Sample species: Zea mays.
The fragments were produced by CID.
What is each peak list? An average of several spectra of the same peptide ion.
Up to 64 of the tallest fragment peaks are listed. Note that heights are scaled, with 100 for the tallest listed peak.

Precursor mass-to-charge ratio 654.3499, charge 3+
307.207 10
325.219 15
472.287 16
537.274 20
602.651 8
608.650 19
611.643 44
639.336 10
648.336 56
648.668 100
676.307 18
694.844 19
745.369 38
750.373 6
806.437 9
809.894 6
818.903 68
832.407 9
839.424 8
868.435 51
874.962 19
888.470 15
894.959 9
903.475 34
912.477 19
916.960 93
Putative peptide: KPVFTTVDQLRPQTHGH (very high)
PTMs: none
Formula: C87H137N27O25
Calculated monoisotopic mass: 1960.0279 Da
Cleavages seen: 11 of 16
Order not shown by the fragments: T6-D8, Q9-L10, P12-T14
Fragment annotation: 676.307 = y6; 832.407 = y7; 537.274 = y9²⁺; 694.844 = y12²⁺; 745.369 = y13²⁺; 818.903 = y14²⁺; 868.435 = y15²⁺; 916.960 = y16²⁺; 611.643 = y16³⁺; 325.219 = b3; 472.287 = b4; 888.470 = b8; 806.437 = b14²⁺; 874.962 = b15²⁺; 903.475 = b16²⁺; 809.894 = y14-H2O²⁺; 307.207 = b3-H2O; 894.959 = b16-NH3²⁺; 648.336 = precursor-H2O³⁺; 648.668 = precursor-NH3³⁺